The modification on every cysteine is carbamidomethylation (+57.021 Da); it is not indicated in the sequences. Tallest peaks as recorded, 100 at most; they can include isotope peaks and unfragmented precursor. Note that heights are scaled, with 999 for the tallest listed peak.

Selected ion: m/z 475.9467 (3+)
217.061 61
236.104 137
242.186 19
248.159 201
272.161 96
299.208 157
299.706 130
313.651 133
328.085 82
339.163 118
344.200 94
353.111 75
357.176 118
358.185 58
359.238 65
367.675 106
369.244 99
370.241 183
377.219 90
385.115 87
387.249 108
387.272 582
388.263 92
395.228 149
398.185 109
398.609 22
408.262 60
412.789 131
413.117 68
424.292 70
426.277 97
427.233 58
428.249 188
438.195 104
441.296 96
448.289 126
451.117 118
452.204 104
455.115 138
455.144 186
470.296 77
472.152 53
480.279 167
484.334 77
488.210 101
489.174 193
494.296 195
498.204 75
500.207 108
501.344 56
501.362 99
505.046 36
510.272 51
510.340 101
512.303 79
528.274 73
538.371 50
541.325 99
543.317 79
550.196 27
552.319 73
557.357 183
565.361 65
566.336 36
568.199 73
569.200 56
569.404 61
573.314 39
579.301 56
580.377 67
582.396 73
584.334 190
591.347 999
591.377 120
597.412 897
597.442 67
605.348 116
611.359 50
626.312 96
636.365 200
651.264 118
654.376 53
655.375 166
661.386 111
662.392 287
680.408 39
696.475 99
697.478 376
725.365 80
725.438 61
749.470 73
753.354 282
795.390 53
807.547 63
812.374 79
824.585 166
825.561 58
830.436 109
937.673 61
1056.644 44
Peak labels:
  387.27 y3 +IVR
  597.41 y5 +PI
  299.21 y5^2
  696.48 y6 +V
  824.59 y7 +K
  412.79 y7^2
  937.67 y8 +I
  489.17 b5
  370.24 y3-NH3
  580.38 y5-NH3
  807.55 y7-NH3
  472.15 b5-NH3
  357.18 internal GDAI
  428.25 internal DAIK
Likeliest peptide: NMGDAIKVPIIVR (90%)
Formula: C63H112N18O17S; Monoisotopic mass: 1424.8174 Da; Intensity explained: 24%; Source protein: Succinate--CoA ligase [ADP-forming] subunit beta (sucC, A5FHX8); Position in protein: 347-359; Protein's organism: Flavobacterium johnsoniae

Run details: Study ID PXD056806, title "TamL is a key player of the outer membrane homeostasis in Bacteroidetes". The sample comes from Flavobacterium johnsoniae. Sample details: medium: CYE medium. Cleaved with trypsin. Source instrument: timsTOF Pro.